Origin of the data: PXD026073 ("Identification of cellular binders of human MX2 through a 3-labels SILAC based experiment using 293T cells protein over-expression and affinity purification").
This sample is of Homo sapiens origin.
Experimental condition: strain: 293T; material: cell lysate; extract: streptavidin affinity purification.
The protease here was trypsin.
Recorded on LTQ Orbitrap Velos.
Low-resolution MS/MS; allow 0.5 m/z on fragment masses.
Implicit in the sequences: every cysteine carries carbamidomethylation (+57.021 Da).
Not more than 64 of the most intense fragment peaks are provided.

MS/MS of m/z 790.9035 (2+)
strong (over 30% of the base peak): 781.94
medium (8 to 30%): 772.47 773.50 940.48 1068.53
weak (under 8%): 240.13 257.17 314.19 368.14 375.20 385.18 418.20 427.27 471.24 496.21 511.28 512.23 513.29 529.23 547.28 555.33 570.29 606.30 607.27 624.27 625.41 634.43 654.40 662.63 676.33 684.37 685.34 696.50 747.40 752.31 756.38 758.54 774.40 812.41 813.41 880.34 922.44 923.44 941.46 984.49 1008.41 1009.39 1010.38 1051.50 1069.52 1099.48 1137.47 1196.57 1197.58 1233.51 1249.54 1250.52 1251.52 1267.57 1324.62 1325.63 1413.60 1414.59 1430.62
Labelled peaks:
314.19: y(2)+ +YK[Label:2H(4)]
427.27: y(3)+ +L
555.33: y(4)+ +Q
684.37: y(5)+ +E
812.41: y(6)+ +Q
940.48: y(7)+ +Q
1068.53: y(8)+ +Q
1196.57: y(9)+ +Q
1324.62: y(10)+ +Q
385.18: b(3)+ +QQQ
1267.57: b(10)+
1430.62: b(11)+ +Y
922.44: y(7)-H2O+
923.44: y(7)-NH3+
1051.50: y(8)-NH3+
368.14: b(3)-NH3+
496.21: b(4)-NH3+
624.27: b(5)-NH3+
752.31: b(6)-NH3+
880.34: b(7)-NH3+
1008.41: b(8)-H2O+
1009.39: b(8)-NH3+
1137.47: b(9)-NH3+
1249.54: b(10)-H2O+
1250.52: b(10)-NH3+
1413.60: b(11)-NH3+
781.94: precursor-H2O++
685.34: y(5)+ M+1
813.41: y(6)+ M+1
941.46: y(7)+ M+1
1010.38: b(8)-NH3+ M+1
1069.52: y(8)+ M+1
1197.58: y(9)+ M+1
1251.52: b(10)-NH3+ M+1
1325.63: y(10)+ M+1
1414.59: b(11)-NH3+ M+1
Call: QQQQQQQEQLYK[Label:2H(4)], probability 99%
Modified residues: a SILAC label on K12 | Backbone bonds with an ion: 10 of 11 | Protein's organism: Homo sapiens